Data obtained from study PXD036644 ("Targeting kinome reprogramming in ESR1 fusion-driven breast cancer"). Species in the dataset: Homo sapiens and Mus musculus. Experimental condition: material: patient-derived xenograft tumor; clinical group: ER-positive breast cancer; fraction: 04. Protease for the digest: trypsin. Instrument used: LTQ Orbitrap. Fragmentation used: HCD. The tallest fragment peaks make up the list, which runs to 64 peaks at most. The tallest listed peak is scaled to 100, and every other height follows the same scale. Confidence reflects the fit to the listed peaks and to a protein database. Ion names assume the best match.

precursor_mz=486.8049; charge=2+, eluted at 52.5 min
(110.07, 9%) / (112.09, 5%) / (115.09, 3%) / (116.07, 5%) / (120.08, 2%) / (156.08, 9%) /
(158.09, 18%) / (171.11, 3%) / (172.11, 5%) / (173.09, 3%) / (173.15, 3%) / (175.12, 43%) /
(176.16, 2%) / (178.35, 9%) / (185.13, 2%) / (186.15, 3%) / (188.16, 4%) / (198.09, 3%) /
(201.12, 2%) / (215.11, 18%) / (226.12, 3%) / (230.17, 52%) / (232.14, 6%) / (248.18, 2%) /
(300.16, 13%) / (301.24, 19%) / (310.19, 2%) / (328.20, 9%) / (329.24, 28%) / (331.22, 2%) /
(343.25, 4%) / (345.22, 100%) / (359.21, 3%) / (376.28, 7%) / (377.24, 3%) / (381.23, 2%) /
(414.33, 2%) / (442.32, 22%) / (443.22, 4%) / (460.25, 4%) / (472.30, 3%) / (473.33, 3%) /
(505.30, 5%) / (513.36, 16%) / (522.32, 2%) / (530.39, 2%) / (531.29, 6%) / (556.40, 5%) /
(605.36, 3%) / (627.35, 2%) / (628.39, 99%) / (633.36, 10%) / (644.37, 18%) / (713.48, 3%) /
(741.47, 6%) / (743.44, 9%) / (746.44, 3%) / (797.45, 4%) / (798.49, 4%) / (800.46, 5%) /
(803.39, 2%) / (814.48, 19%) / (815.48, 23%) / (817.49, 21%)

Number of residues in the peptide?
It contains 7 residues.

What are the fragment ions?
112.09 R-NH3 immonium, 158.09 y1-NH3, 171.11 internal LG, 175.12 y1, 185.13 internal LA, 215.11 y2-NH3, 230.17 whole tag, 232.14 y2, 300.16 internal LAD, 301.24 a1, 328.20 y3-NH3, 329.24 b1, 345.22 y3, 414.33 a2, 442.32 b2, 443.22 y4-NH3, 460.25 y4, 513.36 b3, 531.29 y5, 627.35 y6-NH3, 628.39 b4, 644.37 y6, 713.48 a5, 741.47 b5, 798.49 b6

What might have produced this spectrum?
[TMT6plex]-VLADLGR
Probability correct: 99%

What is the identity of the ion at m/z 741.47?
You are looking at b5 at m/z 741.47, which corresponds to the first 5 residues (VLADL), charge 1+.

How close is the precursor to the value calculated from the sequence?
We calculate m/z 486.8056, so the error is -1.5 ppm.